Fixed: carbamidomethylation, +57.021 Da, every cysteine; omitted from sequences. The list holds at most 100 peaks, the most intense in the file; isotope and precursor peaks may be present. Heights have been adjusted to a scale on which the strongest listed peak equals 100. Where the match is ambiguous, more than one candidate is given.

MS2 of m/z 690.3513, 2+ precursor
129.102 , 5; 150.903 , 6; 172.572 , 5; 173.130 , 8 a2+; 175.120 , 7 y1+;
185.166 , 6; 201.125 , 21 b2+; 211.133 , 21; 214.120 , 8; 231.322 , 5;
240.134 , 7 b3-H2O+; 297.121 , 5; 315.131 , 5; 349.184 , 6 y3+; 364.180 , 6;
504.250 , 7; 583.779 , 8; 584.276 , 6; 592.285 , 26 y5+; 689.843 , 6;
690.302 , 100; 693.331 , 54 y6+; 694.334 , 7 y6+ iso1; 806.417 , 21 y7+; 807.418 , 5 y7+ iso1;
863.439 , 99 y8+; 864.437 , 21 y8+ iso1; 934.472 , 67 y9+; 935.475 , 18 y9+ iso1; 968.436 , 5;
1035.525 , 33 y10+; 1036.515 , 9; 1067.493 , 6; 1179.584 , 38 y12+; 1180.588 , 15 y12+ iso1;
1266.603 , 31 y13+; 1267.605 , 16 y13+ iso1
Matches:
- ISGSTAGLTGWSSR (prob. 0.99)
Mass error: +2.9 ppm | Intensity explained: 69% | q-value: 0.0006 | From protein: Cbb3-type cytochrome c oxidase subunit (ccoP, Q57F00) | Location: 57-70 | Organism: Brucella abortus | Measured neutral mass: 1378.688 Da | Peptide ends: one end was not made by the enzyme | Order taken from the database: G3-S4, G10-W11

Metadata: Organism of origin: Brucella abortus. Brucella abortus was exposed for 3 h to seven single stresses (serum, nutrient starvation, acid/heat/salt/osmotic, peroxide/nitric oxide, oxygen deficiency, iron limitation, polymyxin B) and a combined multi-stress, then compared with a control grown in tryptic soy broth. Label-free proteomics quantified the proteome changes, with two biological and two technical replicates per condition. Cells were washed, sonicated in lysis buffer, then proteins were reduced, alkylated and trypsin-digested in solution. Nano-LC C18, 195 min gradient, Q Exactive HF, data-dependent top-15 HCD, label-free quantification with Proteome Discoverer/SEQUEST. Recorded for this sample: strain: 104-M; material: cells. Enzymatic digestion was performed using trypsin.